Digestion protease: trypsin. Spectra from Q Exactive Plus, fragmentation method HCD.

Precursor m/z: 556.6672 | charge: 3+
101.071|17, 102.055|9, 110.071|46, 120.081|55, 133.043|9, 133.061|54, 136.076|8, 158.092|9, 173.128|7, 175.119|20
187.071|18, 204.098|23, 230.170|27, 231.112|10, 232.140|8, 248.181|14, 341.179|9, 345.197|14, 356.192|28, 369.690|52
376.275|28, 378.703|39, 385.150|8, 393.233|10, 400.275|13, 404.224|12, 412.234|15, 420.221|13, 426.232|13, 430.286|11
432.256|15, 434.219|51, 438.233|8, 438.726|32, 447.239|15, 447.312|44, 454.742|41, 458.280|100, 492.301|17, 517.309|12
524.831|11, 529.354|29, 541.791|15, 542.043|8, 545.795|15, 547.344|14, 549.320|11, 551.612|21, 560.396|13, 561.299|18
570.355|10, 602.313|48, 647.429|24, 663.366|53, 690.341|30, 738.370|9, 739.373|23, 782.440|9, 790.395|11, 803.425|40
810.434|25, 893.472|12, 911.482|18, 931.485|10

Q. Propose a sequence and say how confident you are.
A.
#1 [TMT6plex]-EHGGAGLGLSIAK[TMT6plex] (almost certain, 99%)

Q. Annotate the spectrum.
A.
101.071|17 unknown, 102.055|9 imm. E, 110.071|46 imm. H, 120.081|55 unknown, 133.043|9 unknown, 133.061|54 unknown, 136.076|8 unknown, 158.092|9 unknown, 173.128|7 unknown, 175.119|20 unknown
187.071|18 unknown, 204.098|23 unknown, 230.170|27 whole tag, 231.112|10 unknown, 232.140|8 unknown, 248.181|14 unknown, 341.179|9 b5^2, 345.197|14 unknown, 356.192|28 unknown, 369.690|52 b6^2
376.275|28 y1, 378.703|39 unknown, 385.150|8 unknown, 393.233|10 unknown, 400.275|13 unknown, 404.224|12 unknown, 412.234|15 unknown, 420.221|13 unknown, 426.232|13 b7^2, 430.286|11 y2-NH3
432.256|15 unknown, 434.219|51 unknown, 438.233|8 unknown, 438.726|32 unknown, 447.239|15 unknown, 447.312|44 y2, 454.742|41 b8^2, 458.280|100 unknown, 492.301|17 unknown, 517.309|12 unknown
524.831|11 unknown, 529.354|29 unknown, 541.791|15 unknown, 542.043|8 unknown, 545.795|15 b10-H2O^2, 547.344|14 unknown, 549.320|11 unknown, 551.612|21 unknown, 560.396|13 y3, 561.299|18 unknown
570.355|10 unknown, 602.313|48 unknown, 647.429|24 y4, 663.366|53 unknown, 690.341|30 unknown, 738.370|9 b6, 739.373|23 unknown, 782.440|9 unknown, 790.395|11 unknown, 803.425|40 unknown
810.434|25 unknown, 893.472|12 unknown, 911.482|18 unknown, 931.485|10 unknown
Likely co-fragmented peptide: [TMT6plex]-AWDHQLEESLGR, charge 3, m/z 557.29; its peaks: 175.119: y1; 232.140: y2; 432.256: y4; 561.299: y5; 602.313: b3; 690.341: y6; 739.373: b4; 803.425: y7; 931.485: y8